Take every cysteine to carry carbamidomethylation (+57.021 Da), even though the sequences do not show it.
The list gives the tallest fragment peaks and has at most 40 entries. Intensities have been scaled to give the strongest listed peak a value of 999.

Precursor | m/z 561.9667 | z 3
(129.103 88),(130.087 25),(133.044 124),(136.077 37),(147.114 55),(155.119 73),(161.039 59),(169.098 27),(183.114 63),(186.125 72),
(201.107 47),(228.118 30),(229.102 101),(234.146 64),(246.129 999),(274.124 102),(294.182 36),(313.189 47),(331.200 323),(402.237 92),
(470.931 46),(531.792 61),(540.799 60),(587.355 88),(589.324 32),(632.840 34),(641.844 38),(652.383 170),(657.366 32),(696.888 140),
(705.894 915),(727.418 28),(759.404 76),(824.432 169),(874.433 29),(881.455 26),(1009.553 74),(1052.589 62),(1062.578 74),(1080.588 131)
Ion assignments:
| m/z | ion |
|---|---|
| 246.13 | a2 |
| 705.89 | y14++ |
| 331.20 | y3 |
| 652.38 | internal PIRGID |
| 696.89 | y14-H2O++ |
| 133.04 | a1 |
| 274.12 | b2 |
| 402.24 | y4 |
| 587.36 | y6 |
| 129.10 | y1-H2O |
| 759.40 | y8 |
| 186.13 | internal GK |
| 234.15 | y2 |
| 147.11 | y1 |
| 313.19 | y3-H2O |
| 470.93 | y14+++ |
| 294.18 | y6++ |
| 657.37 | y13++ |
| 874.43 | y9 |
| 169.10 | internal AP |
| 130.09 | y1-NH3 |
Putative IDs:
* CLPIRGIDGN[Deamidated]GKAPSK [0.98]
Modified residues: deamidation on N10
Molecular formula: C71H122N22O23S
Monoisotopic mass: 1682.8774 Da
Matched intensity: 75%
Backbone bonds with an ion: 9 of 15
Neutral mass: 1682.878 Da
Order not shown by the fragments: C1-L2, I4-I7, G9-N10, G11-K12

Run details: Enzyme: trypsin. Instrument used: Orbitrap Exploris 480. Fragmentation used: HCD.